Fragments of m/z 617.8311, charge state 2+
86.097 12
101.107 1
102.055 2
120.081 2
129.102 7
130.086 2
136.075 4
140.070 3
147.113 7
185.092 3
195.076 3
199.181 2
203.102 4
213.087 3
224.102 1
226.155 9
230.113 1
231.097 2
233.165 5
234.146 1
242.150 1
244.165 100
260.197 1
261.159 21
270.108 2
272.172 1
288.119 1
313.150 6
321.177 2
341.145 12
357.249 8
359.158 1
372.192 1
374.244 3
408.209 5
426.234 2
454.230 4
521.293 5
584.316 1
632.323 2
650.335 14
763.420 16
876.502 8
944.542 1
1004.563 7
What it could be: {"ETGALIEISSSK": "confident"}
PTMs: none | Elemental formula: C52H91N13O21 | Theoretical neutral mass: 1233.6452 Da | Explained intensity: 41% | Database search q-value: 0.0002 | Neutral mass: 1233.648 Da
Matched peaks:
* 86.097 = immonium L/I
* 101.107 = immonium K
* 102.055 = a1
* 129.102 = y1-H2O
* 130.086 = y1-NH3
* 147.113 = y1
* 203.102 = a2
* 213.087 = b2-H2O
* 230.113 = internal TGA
* 231.097 = b2
* 234.146 = y2
* 242.150 = internal GAL
* 270.108 = b3-H2O
* 288.119 = b3
* 321.177 = y3
* 341.145 = b4-H2O
* 359.158 = b4
* 408.209 = y4
* 454.230 = b5-H2O
* 521.293 = y5
* 632.323 = y6-H2O
* 650.335 = y6
* 763.420 = y7
* 876.502 = y8
* 1004.563 = y10

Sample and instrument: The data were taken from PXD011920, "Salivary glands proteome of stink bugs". Sample conditions: material: salivary glands (mature females); extract: soluble protein, trypsin digest. The protein sample was treated with trypsin for digestion. Analysis was carried out on Q Exactive Plus.